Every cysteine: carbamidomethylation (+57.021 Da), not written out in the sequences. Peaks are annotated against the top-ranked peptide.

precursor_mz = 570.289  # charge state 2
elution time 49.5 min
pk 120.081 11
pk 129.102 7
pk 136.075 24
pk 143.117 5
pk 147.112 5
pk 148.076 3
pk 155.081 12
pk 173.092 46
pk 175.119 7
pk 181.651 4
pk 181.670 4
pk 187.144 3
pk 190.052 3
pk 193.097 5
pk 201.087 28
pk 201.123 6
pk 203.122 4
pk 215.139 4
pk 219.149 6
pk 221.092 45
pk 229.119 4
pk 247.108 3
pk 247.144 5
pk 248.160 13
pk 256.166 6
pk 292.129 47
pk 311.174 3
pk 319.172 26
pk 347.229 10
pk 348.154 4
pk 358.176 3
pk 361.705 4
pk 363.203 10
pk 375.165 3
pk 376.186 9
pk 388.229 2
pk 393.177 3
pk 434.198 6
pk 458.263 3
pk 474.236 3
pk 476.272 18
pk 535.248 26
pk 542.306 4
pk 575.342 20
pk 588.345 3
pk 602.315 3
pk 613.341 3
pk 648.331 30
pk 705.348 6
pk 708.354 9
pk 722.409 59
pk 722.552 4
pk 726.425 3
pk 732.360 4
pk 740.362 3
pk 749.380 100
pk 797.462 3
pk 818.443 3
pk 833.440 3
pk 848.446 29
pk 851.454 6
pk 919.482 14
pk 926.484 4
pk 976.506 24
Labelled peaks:
* 136.08 = Y immonium
* 175.12 = y1
* 187.14 = int(TL-CO)
* 193.10 = a2
* 201.12 = int(VT)
* 215.14 = int(TL)
* 221.09 = b2
* 292.13 = b3
* 319.17 = y3
* 434.20 = y4
* 474.24 = b5-H2O
* 535.25 = y5
* 648.33 = y6
* 749.38 = y7
* 848.45 = y8
* 919.48 = y9
* 976.51 = y10
Putative peptide: YGAVTLTDSGR
Reliability: 99%
Close rivals: none found
Mods: none | Elemental formula: C48H78N14O18 | Intensity explained: 51% | Cleavages seen: 9 of 10 | Protein's organism: Mycobacterium tuberculosis | Measured neutral mass: 1138.563 Da | Order not fixed by the main ion series: S9-G10

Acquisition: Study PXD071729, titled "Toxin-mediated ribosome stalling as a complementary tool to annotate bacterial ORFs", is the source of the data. The sample comes from Mycobacterium tuberculosis H37Rv. Digested with trypsin. Instrument = Orbitrap Eclipse.